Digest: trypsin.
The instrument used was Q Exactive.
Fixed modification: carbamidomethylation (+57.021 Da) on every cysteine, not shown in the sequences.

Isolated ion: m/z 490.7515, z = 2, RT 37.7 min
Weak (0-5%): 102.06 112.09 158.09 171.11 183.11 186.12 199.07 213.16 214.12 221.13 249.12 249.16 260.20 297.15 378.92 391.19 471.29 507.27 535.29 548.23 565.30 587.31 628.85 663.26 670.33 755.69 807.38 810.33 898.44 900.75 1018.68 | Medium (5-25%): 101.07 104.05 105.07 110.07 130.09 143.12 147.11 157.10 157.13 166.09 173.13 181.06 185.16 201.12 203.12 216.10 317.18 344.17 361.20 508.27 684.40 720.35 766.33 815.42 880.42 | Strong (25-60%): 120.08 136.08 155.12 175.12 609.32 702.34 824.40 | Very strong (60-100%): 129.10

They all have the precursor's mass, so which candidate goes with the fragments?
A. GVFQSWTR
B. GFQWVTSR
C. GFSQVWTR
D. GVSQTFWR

Answer D: GVSQTFWR. b and y ion matches: 3 for A, 1 for B, 1 for C and 6 for D.

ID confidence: very high, 99%
Ions assigned: immonium Q (101.07); immonium R-NH3 (112.09); immonium F (120.08); a2 (129.10); b2 (157.10); y1-NH3 (158.09); y1 (175.12); internal SQ (216.10); internal TF-CO (221.13); internal TF (249.12); y2-NH3 (344.17); y2 (361.20); y3 (508.27); y4 (609.32); y5-NH3 (720.35); y6-NH3 (807.38); y6 (824.40)